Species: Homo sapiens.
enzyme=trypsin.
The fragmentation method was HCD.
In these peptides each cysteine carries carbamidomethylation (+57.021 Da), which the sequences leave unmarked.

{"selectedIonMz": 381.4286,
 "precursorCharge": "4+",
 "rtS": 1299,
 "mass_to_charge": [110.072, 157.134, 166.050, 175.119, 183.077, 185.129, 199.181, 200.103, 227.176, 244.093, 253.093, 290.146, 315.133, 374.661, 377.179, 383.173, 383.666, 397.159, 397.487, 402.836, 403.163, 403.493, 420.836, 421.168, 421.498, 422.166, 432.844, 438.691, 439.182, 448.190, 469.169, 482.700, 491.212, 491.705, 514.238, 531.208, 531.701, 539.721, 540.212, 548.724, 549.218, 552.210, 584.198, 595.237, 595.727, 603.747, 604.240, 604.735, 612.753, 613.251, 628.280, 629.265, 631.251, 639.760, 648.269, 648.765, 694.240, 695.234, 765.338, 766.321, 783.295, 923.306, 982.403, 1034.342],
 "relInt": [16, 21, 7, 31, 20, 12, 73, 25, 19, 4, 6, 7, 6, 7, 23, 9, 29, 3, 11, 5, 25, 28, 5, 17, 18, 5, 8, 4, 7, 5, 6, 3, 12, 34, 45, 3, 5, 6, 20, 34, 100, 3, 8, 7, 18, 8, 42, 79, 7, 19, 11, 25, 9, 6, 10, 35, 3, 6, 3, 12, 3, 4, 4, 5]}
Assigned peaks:
imm. H 110.072
int. LA-CO 157.134
y1 175.119
int. LA 185.129
a2 199.181
int. AQ 200.103
b2 227.176
int. QD 244.093
int. HN[Deamidated] 253.093
y2 290.146
y5++ 315.133
y6-H2O++ 374.661
y3 377.179
y6++ 383.666
y11+++ 432.844
y7-H2O++ 439.182
y7++ 448.190
int. DSEH 469.169
y8-H2O++ 482.700
y8++ 491.705
y4 514.238
y9-H2O++ 540.212
y9++ 549.218
y10-H2O++ 604.240
y10-NH3++ 604.735
y10++ 613.251
y5 629.265
y11-H2O++ 639.760
y11++ 648.765
y6 766.321
y8 982.403
Sequences that fit:
  LLAQDSEHN[Deamidated]HSDR (very high, 99%)
Mods: deamidation on N9
Formula: C61H95N21O25
Calculated mass: 1521.6808 Da
Error: +2.9 ppm
Bonds covered: 11 of 12
Species: Homo sapiens